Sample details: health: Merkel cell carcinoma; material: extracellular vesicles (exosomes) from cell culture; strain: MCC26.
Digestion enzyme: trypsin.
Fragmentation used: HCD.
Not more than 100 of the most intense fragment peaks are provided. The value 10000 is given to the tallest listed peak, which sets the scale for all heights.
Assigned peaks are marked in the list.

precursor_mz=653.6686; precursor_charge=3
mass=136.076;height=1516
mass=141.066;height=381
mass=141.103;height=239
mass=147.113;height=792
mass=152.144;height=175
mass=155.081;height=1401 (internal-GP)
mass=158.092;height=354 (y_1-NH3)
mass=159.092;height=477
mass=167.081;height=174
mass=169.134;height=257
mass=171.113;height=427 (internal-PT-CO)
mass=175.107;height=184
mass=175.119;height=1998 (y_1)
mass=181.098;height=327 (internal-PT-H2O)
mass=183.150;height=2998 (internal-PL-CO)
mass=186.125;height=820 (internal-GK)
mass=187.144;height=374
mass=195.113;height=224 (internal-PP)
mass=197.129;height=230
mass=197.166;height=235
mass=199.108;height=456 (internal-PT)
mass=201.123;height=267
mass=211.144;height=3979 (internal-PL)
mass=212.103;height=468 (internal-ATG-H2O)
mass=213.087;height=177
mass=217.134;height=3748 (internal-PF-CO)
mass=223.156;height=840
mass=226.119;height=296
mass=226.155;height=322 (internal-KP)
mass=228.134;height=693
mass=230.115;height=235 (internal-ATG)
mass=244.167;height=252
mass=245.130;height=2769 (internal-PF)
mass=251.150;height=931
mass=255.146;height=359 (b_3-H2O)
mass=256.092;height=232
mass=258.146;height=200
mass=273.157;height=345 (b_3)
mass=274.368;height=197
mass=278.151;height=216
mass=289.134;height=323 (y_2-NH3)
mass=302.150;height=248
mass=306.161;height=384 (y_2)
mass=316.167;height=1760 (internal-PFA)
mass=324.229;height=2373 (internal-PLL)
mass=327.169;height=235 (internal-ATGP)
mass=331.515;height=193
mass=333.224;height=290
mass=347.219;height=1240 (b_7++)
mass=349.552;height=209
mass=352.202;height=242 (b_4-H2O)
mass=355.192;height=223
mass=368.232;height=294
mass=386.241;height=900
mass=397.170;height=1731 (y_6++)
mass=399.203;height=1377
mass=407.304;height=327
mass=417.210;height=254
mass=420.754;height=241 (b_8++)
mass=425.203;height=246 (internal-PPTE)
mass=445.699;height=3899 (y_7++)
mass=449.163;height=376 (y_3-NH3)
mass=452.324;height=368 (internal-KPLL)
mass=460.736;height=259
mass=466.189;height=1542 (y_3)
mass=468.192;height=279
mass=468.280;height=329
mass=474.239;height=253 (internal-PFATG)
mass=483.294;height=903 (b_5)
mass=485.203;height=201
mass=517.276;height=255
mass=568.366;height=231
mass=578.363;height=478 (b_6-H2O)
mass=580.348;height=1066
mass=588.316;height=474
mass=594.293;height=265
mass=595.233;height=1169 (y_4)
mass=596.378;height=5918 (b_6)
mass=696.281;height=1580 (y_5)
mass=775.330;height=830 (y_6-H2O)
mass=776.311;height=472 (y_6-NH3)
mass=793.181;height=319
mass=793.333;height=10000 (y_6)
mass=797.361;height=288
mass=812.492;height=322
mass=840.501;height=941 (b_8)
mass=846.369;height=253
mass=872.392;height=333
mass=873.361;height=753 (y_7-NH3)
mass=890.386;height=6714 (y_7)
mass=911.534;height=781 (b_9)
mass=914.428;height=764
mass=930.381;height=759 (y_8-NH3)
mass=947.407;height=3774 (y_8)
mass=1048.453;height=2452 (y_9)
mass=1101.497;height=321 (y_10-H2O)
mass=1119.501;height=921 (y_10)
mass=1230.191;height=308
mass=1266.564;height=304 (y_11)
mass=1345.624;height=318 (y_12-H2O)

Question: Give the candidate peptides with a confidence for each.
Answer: SGKPLLPFATGPPTEC[+57.0215]MR
Reliability: 0.98